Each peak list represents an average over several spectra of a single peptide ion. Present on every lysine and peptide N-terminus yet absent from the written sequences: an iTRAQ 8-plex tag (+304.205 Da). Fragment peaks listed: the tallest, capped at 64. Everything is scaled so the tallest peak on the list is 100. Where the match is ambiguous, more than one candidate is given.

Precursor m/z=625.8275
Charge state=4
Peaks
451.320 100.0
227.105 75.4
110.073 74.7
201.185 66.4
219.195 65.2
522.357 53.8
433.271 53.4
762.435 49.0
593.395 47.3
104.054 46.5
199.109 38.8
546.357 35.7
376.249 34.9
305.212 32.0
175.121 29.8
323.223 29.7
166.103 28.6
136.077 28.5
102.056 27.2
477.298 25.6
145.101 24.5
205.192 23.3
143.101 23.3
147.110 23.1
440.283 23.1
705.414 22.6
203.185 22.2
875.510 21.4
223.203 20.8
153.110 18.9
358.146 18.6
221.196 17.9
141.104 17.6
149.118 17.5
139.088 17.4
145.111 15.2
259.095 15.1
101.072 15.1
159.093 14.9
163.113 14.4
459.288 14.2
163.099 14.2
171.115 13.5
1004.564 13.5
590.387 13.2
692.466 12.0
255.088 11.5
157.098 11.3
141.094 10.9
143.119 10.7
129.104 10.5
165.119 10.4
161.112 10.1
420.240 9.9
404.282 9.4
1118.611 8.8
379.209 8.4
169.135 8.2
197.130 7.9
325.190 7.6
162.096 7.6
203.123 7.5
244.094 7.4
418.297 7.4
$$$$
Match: ATIDGLENMN[Deamidated]SPEMVAAK (prob. 0.85) or ATIDGLEN[Deamidated]MNSPEMVAAK (prob. 0.10)
Modified residues: deamidation on N10; Explained intensity: 34%; Cleavages seen: 12 of 17; Organism: Escherichia coli
Ion assignments, taking the likeliest candidate:
m/z 451.32: y1
m/z 522.36: y2
m/z 593.40: y3
m/z 692.47: y4
m/z 376.25: b1
m/z 477.30: b2
m/z 590.39: b3
m/z 705.41: b4
m/z 762.44: b5
m/z 875.51: b6
m/z 1004.56: b7
m/z 1118.61: b8
m/z 459.29: b2-18
m/z 358.15: int(PEM)
m/z 102.06: immonium E
m/z 104.05: immonium M
m/z 305.21: tag ion

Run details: This one is from Escherichia coli. Precursors were fragmented using HCD.